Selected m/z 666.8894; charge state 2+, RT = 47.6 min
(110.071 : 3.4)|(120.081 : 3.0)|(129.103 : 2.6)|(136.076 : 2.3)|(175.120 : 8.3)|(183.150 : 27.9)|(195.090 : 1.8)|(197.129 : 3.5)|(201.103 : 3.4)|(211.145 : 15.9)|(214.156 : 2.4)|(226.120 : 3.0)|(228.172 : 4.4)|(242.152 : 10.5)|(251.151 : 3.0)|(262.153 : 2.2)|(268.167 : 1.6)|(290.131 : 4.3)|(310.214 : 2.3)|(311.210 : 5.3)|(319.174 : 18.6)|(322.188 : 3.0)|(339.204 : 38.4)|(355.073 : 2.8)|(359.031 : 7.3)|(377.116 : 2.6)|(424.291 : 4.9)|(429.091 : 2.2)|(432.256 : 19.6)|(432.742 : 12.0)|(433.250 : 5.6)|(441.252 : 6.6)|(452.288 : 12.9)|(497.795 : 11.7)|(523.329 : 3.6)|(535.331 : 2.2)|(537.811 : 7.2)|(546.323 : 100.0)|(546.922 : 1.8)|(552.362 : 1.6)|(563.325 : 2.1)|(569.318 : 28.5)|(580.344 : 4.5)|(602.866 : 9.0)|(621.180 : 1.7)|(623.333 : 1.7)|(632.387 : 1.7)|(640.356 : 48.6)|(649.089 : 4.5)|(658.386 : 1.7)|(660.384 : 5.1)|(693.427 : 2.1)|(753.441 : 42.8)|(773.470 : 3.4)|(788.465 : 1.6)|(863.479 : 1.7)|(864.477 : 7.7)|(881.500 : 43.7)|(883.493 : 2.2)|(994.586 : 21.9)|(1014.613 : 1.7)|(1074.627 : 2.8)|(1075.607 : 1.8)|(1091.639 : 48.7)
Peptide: AGLPLQLAHLGSR
Match confidence: confident, 99%
Elemental formula: C59H101N19O16
Theoretical neutral mass: 1331.7674 Da
Share of listed intensity explained: 88%
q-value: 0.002
Protein: Testis-expressed protein 10 (TEX10, Q9NXF1)
Species: Homo sapiens
Measured neutral mass: 1331.764 Da
Termini: one end was not made by the enzyme
Residues the ladder does not order: A1-G2
Fragment ions: 110.071 imm. H, 175.120 y1, 183.150 internal LP-CO, 211.145 internal LP, 214.156 a3, 242.152 b3, 251.151 internal HL, 262.153 y2, 268.167 internal GLP, 311.210 a4, 319.174 y3, 322.188 internal LAH, 339.204 b4, 424.291 a5, 432.256 y4, 432.742 y8-NH3^2, 441.252 y8^2, 452.288 b5, 497.795 y9^2, 523.329 internal PLQLA, 537.811 y10-NH3^2, 546.323 y10^2, 563.325 b6-NH3, 569.318 y5, 580.344 b6, 602.866 y11^2, 623.333 y6-NH3, 640.356 y6, 658.386 p-NH3^2, 660.384 internal PLQLAH, 693.427 b7, 753.441 y7, 864.477 y8-NH3, 881.500 y8, 994.586 y9, 1014.613 b10, 1091.639 y10

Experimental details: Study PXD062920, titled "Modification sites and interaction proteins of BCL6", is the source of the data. Organism of origin: Homo sapiens. Protein cleavage by trypsin. Fragmentation was carried out by HCD, with Orbitrap Fusion Lumos as the instrument.